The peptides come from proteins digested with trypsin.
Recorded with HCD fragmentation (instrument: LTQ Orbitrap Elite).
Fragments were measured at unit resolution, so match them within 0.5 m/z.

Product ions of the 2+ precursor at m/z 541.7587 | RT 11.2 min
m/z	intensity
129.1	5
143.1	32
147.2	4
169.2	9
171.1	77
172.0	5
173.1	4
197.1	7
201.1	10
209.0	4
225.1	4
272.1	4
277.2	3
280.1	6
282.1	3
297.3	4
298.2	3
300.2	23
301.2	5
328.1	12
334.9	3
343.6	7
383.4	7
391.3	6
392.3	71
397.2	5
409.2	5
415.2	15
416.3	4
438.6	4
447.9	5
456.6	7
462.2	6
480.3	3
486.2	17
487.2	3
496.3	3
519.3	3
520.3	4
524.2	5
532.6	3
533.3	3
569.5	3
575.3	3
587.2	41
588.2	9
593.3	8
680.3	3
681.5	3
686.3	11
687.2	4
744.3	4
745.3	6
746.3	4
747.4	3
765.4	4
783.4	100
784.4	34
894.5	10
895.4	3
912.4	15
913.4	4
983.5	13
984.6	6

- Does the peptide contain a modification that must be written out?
  No, nothing to report.

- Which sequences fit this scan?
  1) VAEPVTASHGD (0.99)

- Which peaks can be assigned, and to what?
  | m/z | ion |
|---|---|
| 783.4 | y8 |
| 171.1 | b2 |
| 392.3 | y8^2 |
| 587.2 | y6 |
| 784.4 | y8+i |
| 143.1 | a2 |
| 300.2 | b3 |
| 486.2 | y5 |
| 415.2 | y4 |
| 912.4 | y9 |
| 983.5 | y10 |
| 328.1 | y3 |
| 686.3 | y7 |
| 894.5 | y9-18 |
| 588.2 | y6+i |
| 343.6 | y7^2 |
| 984.6 | y10+i |
| 397.2 | b4 |
| 687.2 | y7+i |
| 913.4 | y9+i |
| 416.3 | y4+i |
| 765.4 | y8-18 |
| 487.2 | y5+i |
| 895.4 | y9-18+i |
| 496.3 | b5 |

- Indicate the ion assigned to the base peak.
  Ion y8 is the peak at m/z 783.4: the last 8 residues (PVTASHGD), charge 1+.

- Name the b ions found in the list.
  b2, b3, b4 and b5.